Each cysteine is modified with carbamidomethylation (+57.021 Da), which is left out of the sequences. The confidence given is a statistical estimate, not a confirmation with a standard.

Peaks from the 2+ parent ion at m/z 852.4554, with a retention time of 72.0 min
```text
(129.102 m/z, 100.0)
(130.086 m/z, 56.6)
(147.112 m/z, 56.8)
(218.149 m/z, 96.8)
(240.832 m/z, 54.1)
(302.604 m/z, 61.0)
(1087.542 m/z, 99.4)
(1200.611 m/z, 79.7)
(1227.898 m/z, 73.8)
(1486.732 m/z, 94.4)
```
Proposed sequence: LLDRDMTIELSQAAK
Match probability: 90%
Other contenders: none in contention
PTMs: none; Calculated monoisotopic mass: 1702.8924 Da; Error: +2.3 ppm; Observed mass: 1702.896 Da; Order not fixed by the main ion series: L1-E9, S11-A13
Interpreted peaks: 147.11 y1+ | 218.15 y2+ | 1087.54 b9+ | 1200.61 b10+ | 1486.73 b13+ | 129.10 y1-H2O+ | 130.09 y1-NH3+

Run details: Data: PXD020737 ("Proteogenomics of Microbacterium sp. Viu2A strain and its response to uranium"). Sample organism: Microbacterium sp. Conditions of this sample: strain: Viu2A. The peptides come from proteins digested with trypsin. Acquired on Q Exactive HF.